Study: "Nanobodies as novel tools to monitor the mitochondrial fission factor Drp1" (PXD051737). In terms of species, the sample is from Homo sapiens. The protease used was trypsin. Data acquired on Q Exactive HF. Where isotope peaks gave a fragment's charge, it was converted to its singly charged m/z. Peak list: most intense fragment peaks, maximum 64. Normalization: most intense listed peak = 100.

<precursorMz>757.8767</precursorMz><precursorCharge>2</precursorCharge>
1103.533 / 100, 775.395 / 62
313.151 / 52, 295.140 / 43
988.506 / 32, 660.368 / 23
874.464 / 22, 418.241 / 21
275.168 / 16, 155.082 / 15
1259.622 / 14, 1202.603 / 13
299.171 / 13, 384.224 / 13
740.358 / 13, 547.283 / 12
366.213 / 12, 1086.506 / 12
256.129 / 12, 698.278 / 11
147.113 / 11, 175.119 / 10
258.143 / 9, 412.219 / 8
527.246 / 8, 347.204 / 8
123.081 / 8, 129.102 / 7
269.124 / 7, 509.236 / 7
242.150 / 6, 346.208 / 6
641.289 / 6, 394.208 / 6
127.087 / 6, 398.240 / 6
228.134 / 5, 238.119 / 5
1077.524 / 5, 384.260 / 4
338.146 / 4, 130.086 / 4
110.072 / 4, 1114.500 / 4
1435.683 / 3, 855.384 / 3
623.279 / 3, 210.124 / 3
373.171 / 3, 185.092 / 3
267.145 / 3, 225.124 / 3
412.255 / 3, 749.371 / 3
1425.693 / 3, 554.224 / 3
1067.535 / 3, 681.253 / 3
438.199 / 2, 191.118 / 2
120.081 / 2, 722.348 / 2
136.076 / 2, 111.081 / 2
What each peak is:
| m/z | ion |
|---|---|
| 175.119 | y1 |
| 347.204 | y3 |
| 418.241 | y4 |
| 547.283 | y5 |
| 660.368 | y6 |
| 775.395 | y7 |
| 874.464 | y8 |
| 988.506 | y9 |
| 1103.533 | y10 |
| 1202.603 | y11 |
| 1259.622 | y12 |
| 155.082 | b2 |
| 256.129 | b3 |
| 313.151 | b4 |
| 412.219 | b5 |
| 527.246 | b6 |
| 641.289 | b7 |
| 740.358 | b8 |
| 855.384 | b9 |
| 1086.506 | y10-NH3 |
| 238.119 | b3-H2O |
| 295.140 | b4-H2O |
| 394.208 | b5-H2O |
| 509.236 | b6-H2O |
| 623.279 | b7-H2O |
| 722.348 | b8-H2O |
| 127.087 | a2 |
| 228.134 | a3 |
| 384.224 | a5 |
| 258.143 | TGV internal |
| 373.171 | TGVD internal |
Assignment: (+26.02)-AGTGVDNVDLEAATR - fairly confident
Mods: an acetaldehyde adduct on the N-terminus
Cleavages seen: 12 of 14
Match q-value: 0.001
Organism: Homo sapiens
Precursor neutral mass: 1513.739 Da